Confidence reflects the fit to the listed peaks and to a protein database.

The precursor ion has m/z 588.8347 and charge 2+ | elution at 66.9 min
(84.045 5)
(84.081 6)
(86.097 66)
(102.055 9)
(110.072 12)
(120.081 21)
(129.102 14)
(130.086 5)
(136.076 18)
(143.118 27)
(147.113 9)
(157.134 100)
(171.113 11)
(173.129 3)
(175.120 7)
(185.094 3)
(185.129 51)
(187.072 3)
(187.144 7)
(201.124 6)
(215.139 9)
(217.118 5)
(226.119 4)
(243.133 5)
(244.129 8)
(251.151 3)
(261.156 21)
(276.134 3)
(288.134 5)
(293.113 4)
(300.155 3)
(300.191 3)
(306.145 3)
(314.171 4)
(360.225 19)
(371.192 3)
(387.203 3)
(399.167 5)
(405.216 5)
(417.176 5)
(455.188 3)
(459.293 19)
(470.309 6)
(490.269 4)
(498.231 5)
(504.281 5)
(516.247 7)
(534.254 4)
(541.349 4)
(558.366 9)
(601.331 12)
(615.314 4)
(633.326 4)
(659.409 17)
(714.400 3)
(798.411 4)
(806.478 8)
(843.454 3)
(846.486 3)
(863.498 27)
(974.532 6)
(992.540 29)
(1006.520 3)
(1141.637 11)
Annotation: 84.05 [immonium E-H2O], 84.08 [immonium K-NH3], 86.10 [immonium L/I], 102.06 [immonium E], 120.08 [immonium F], 129.10 [y1-H2O+], 130.09 [y1-NH3+], 147.11 [y1+], 157.13 [a2+], 173.13 [TV-CO internal], 185.13 [b2+], 187.07 [EG internal], 201.12 [TV internal], 215.14 [LE-CO internal], 243.13 [LE internal], 244.13 [y2-NH3+], 261.16 [y2+], 288.13 [GFT-H2O internal], 300.16 [LEG internal], 300.19 [TVV internal], 306.15 [GFT internal], 314.17 [b3+], 360.23 [y3+], 371.19 [b4+], 405.22 [GFTV internal], 459.29 [y4+], 558.37 [y5+], 659.41 [y6+], 806.48 [y7+], 863.50 [y8+], 974.53 [y9-H2O+], 992.54 [y9+]
Ranked matches: {"ALEGFTVVVNK": "99%"}
PTMs: none | Calculated monoisotopic mass: 1175.6550 Da | Backbone bonds with an ion: 9 of 10 | Residues the ladder does not order: A1-L2

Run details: The specimen is from Methylocystis hydrogenophila. Conditions of this sample: strain: SC2; material: cells. Protease: trypsin. Instrument used: Q Exactive.